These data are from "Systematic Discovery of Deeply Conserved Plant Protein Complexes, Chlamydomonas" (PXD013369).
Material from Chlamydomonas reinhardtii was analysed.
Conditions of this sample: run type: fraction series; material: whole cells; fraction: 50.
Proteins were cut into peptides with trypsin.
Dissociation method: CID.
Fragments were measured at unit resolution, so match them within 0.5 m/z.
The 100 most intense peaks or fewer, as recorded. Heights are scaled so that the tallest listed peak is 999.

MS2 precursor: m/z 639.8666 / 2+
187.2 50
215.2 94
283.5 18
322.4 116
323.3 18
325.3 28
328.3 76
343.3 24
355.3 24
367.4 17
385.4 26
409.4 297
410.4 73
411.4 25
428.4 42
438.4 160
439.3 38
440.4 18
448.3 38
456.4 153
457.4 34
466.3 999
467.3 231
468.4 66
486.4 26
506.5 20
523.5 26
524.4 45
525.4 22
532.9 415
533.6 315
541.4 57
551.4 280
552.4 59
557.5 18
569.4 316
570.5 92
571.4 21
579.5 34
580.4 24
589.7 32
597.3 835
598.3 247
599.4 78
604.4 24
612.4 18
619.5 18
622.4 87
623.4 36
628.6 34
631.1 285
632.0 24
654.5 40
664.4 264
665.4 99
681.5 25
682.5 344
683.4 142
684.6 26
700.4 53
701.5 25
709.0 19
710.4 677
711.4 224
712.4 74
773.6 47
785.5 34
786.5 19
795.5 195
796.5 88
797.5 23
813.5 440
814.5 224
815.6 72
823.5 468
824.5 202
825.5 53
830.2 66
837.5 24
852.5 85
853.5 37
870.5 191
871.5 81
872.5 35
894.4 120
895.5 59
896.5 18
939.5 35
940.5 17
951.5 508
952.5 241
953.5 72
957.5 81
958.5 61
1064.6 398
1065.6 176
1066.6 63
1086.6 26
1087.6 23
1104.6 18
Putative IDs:
  TLLGALLMGSFR (99%)
Modified residues: none | Elemental formula: C58H99N15O15S | Theoretical neutral mass: 1277.7166 Da | Error: +1.6 ppm | Explained intensity: 84% | Cleavages seen: 10 of 11 | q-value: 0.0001 | Observed mass: 1277.719 Da
Peak labels: 187.2 = a2, 215.2 = b2, 322.4 = y2, 328.3 = b3, 385.4 = b4, 409.4 = y3, 410.4 = y3 13C, 428.4 = a5, 438.4 = b5-H2O, 439.3 = b5-H2O 13C, 456.4 = b5, 457.4 = b5 13C, 466.3 = y4, 467.3 = y4 13C, 532.9 = y10^2, 541.4 = a6, 551.4 = b6-H2O, 552.4 = b6-H2O 13C, 569.4 = b6, 570.5 = b6 13C, 597.3 = y5, 598.3 = y5 13C, 631.1 = prec-H2O^2, 654.5 = a7, 664.4 = b7-H2O, 665.4 = b7-H2O 13C, 682.5 = b7, 683.4 = b7 13C, 710.4 = y6, 711.4 = y6 13C, 785.5 = a8, 795.5 = b8-H2O, 796.5 = b8-H2O 13C, 813.5 = b8, 814.5 = b8 13C, 823.5 = y7, 824.5 = y7 13C, 852.5 = b9-H2O, 853.5 = b9-H2O 13C, 870.5 = b9, 871.5 = b9 13C, 894.4 = y8, 895.5 = y8 13C, 939.5 = b10-H2O, 951.5 = y9, 952.5 = y9 13C, 957.5 = b10, 958.5 = b10 13C, 1064.6 = y10, 1065.6 = y10 13C, 1086.6 = b11-H2O, 1104.6 = b11